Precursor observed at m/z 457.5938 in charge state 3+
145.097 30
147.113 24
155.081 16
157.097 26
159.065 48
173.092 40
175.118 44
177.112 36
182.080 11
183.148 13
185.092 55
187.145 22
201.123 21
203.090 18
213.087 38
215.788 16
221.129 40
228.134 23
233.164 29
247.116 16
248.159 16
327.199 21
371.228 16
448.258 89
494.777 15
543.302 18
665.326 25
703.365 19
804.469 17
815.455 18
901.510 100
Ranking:
1. ATLPSPDKLPGFK - 99%
Mods: none | Formula: C64H103N15O18 | Calculated monoisotopic mass: 1369.7606 Da | Precursor error: -0.7 ppm | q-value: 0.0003
Fragment assignments:
| m/z | ion |
|---|---|
| 901.510 | y8 |
| 448.258 | y4 |
| 173.092 | b2 |
| 145.097 | a2 |
| 147.113 | y1 |
| 543.302 | y10++ |
| 804.469 | y7 |
| 155.081 | b2-H2O |
| 494.777 | y9++ |

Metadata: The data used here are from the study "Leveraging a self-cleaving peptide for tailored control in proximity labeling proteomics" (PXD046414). Taxon: Homo sapiens. The sample: material: cells; extract: streptavidin pull-down of biotinylated proteins. Protein cleavage by trypsin. Mass spectrometer used: Q Exactive HF. Fragments with a clear isotope pattern were recalculated as singly charged ions.